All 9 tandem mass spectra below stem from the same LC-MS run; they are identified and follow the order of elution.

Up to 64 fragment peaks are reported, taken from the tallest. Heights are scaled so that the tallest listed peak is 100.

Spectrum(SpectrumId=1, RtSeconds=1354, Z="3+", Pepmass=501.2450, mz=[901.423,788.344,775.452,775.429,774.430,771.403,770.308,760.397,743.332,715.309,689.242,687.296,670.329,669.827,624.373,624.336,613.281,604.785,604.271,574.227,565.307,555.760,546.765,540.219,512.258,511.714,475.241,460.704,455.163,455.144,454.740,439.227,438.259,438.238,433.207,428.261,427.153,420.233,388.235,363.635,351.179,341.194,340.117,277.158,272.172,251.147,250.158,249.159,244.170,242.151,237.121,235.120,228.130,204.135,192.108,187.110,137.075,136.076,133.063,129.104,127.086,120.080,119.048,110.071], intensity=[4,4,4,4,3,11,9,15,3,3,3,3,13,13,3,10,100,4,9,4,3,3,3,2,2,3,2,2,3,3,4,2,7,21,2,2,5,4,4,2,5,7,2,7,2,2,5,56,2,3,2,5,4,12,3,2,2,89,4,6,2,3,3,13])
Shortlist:
1. YIDSDHFSVPHGK [99%]
Peak annotations:
110.071: H immonium
120.080: F immonium
136.076: Y immonium
187.110: y2-17
204.135: y2
235.120: int(PH)
249.159: a2
277.158: b2
341.194: y3
420.233: y4-18
438.238: y4
454.740: y8^2
512.258: y9^2
546.765: y10-18^2
555.760: y10^2
604.271: y11-18^2
613.281: y11^2
624.336: y6
669.827: y12^2
670.329: y12^2 13C
771.403: y7

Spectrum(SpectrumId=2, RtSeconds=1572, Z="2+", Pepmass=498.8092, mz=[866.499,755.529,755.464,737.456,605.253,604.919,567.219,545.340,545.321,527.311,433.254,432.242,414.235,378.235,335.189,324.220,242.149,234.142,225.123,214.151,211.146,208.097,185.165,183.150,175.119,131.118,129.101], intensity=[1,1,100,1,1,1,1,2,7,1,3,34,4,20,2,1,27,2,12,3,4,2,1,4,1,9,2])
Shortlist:
1. IQPIIPTSK [99%]
Peak annotations:
129.101: y1-18
214.151: a2
225.123: b2-17
234.142: y2
242.149: b2
335.189: y3
378.235: y7^2
414.235: y4-18
432.242: y4
433.254: y8-18^2
527.311: y5-18
545.321: y5
737.456: y7-18
755.464: y7
866.499: y8-17

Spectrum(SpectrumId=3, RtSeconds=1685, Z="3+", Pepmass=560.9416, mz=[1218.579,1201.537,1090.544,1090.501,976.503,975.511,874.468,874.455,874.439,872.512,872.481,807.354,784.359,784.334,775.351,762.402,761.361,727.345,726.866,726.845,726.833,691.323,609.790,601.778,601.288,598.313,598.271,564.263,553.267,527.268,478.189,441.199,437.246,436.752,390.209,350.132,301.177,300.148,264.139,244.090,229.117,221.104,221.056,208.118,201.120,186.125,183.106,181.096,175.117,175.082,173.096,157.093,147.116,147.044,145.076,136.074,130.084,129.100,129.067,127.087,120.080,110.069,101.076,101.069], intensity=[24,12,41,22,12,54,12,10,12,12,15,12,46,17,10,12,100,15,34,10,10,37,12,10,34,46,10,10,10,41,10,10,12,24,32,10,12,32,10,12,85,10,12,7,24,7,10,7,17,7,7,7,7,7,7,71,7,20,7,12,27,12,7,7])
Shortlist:
1. IDAYQDTLYAHTNR [99%]
Peak annotations:
110.069: H immonium
136.074: Y immonium
175.117: y1
201.120: a2
229.117: b2
264.139: y4^2
350.132: int(DAY)
390.209: y3
478.189: int(DAYQ)
527.268: y4
598.313: y5
601.288: y10-17^2
609.790: y10^2
691.323: y11^2
726.845: y12^2
727.345: y12^2 13C
761.361: y6
775.351: y13-18^2
784.359: y13^2
807.354: b7
874.455: y7
975.511: y8
1090.544: y9
1201.537: y10-17
1218.579: y10

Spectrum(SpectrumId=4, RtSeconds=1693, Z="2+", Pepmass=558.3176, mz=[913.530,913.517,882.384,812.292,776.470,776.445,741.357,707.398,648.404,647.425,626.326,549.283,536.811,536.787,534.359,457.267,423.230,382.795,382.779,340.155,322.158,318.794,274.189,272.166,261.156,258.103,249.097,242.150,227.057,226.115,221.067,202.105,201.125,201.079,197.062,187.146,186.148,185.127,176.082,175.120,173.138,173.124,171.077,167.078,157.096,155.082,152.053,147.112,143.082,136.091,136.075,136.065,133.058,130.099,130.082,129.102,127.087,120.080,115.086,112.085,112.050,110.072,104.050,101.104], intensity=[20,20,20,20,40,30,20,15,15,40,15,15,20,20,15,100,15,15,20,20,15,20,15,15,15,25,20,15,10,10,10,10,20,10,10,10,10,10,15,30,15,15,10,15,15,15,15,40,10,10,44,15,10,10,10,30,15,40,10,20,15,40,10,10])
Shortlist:
1. TTHELFLVR [98%]
Peak annotations:
110.072: H immonium
120.080: F immonium
175.120: y1
274.189: y2
457.267: y7^2
647.425: y5
776.470: y6
913.530: y7

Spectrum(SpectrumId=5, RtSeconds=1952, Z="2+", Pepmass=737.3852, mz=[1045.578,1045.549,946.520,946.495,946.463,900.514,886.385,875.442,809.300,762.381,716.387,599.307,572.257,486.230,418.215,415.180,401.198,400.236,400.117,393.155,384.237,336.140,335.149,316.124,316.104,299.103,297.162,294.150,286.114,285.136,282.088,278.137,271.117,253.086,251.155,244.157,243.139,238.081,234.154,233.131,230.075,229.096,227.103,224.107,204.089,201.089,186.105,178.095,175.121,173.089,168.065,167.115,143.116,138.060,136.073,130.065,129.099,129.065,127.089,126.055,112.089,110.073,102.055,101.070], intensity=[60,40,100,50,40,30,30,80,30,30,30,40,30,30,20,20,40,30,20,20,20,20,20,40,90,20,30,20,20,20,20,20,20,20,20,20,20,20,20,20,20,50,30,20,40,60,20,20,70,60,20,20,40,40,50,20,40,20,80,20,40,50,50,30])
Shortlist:
1. AEDIVAINTESGVR [90%]
Peak annotations:
102.055: E immonium
112.089: R-17 immonium
173.089: a2
175.121: y1
201.089: b2
400.236: y4-18
599.307: b6
762.381: y7
946.495: y9
1045.578: y10

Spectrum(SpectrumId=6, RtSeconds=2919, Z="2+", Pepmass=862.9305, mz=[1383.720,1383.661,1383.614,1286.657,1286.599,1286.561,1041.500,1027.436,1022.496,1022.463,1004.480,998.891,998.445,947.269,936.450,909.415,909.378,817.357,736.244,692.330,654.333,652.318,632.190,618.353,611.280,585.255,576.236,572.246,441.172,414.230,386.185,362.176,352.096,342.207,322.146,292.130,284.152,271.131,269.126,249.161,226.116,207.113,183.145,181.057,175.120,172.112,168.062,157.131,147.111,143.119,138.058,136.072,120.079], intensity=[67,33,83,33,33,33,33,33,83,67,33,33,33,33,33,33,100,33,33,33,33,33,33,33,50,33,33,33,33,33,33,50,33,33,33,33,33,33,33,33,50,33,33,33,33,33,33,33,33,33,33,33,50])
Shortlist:
1. ILDPTYLDGEANTFR [90%]
Peak annotations:
120.079: F immonium
175.120: y1
342.207: b3
692.330: y12^2
909.415: y8
1004.480: y9-18
1022.496: y9
1286.599: y11
1383.661: y12

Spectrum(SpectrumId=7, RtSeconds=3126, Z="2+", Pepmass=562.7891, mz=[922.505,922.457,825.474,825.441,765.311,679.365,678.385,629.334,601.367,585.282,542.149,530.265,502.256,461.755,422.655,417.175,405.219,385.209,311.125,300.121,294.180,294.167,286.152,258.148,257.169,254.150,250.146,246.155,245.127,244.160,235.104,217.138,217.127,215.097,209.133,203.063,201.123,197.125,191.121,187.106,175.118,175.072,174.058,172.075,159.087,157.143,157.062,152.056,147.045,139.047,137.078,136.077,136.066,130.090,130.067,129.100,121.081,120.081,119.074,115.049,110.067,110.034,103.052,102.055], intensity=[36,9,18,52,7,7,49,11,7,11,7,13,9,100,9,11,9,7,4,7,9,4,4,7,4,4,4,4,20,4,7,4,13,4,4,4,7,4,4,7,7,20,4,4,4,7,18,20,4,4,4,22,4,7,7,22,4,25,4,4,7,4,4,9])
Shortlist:
1. SDPFGDLVFK [90%]
Peak annotations:
120.081: F immonium
175.072: a2
203.063: b2
245.127: int(PF)
294.180: y2
300.121: b3
385.209: int(GDLV)
417.175: int(DPFG)
461.755: y8^2
530.265: int(PFGDL)
678.385: y6
825.441: y7
922.505: y8

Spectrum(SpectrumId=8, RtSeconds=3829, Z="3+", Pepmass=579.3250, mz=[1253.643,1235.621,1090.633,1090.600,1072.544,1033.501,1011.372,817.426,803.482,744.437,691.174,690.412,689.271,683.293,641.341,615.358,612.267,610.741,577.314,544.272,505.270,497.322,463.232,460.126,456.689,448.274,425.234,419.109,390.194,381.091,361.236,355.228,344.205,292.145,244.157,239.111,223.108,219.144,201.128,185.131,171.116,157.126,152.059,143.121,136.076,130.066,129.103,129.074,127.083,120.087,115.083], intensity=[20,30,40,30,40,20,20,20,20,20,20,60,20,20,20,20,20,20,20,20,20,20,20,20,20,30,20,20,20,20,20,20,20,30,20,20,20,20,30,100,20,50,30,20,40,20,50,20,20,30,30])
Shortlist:
1. AIVAQYGETIIESLTK [99%]
Peak annotations:
129.103: y1-18
136.076: Y immonium
185.131: b2
355.228: b4
361.236: y3
448.274: y4
577.314: y5
690.412: y6
803.482: y7
1090.600: y10
1235.621: y11-18
1253.643: y11

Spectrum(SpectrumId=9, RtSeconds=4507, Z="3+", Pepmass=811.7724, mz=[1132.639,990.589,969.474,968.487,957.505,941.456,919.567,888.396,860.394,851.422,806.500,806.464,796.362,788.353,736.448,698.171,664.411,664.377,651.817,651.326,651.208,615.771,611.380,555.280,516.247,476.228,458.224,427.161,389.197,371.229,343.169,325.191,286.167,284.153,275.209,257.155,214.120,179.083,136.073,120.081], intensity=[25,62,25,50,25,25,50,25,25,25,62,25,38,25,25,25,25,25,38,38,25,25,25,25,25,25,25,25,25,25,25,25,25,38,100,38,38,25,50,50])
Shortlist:
1. ITSSSPGTEVAAEAAAALAAASIVFK [90%]
Peak annotations:
120.081: F immonium
284.153: b3-18
371.229: int(ASIV)
389.197: b4
458.224: b5-18
476.228: b5
555.280: b6-18
664.411: y6
806.464: y8
860.394: b9
919.567: y9
941.456: b10-18
990.589: y10

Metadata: The sample is from Cannabis sativa. The study asks how cadmium and zinc stress affect bast fibre formation in young hemp hypocotyls, and whether silicon protects against them. Plants were grown as control, silicon alone, cadmium, cadmium plus silicon, zinc, and zinc plus silicon, with 4 biological replicates each. Hypocotyl cell wall proteins were extracted in fractions and analysed by proteomics alongside microscopy. About 50 mg hypocotyl lysed (PreOmics iST), homogenized, sequentially extracted into 3 cell wall protein fractions, Bradford quantified, 50 µg digested (iST); nanoLC (Eksigent NanoLC-425) coupled to TripleTOF 6600+. Recorded for this sample: material: hypocotyl; treatment: cadmium + silicon. The digestion used trypsin. Fragmentation by CID; spectra measured on TripleTOF 6600.